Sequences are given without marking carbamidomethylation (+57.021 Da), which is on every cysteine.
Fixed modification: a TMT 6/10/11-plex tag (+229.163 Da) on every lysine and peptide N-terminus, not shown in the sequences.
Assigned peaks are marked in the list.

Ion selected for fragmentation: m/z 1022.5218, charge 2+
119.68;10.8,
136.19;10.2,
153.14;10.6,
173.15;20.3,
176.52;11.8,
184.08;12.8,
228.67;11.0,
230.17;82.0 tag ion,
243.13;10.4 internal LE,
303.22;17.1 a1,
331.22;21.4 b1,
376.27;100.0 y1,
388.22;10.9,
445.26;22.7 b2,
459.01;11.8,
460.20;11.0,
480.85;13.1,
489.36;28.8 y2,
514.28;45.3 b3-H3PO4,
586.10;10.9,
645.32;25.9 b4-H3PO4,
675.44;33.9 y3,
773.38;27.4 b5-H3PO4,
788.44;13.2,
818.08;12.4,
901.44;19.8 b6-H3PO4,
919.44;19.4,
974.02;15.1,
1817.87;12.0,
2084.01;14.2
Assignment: TNS(+79.97)MQQLEQWIK
Est. probability: 99%
Calculated monoisotopic mass: 2043.0266 Da | Bond coverage: 5 of 11 | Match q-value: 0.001 | Source protein: Pleckstrin homology domain-containing family A member 5 (PLEKHA5, Q9HAU0) | Location: 408-419 | Organism: Homo sapiens

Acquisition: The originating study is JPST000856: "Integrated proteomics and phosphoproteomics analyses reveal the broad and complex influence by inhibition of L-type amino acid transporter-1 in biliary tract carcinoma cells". The origin of the sample is Homo sapiens. Sample conditions: strain: HuCCT1; material: biliary tract cancer cells; extract: IMAC phosphopeptide enrichment. Protease for the digest: trypsin. Acquisition was done on Q Exactive.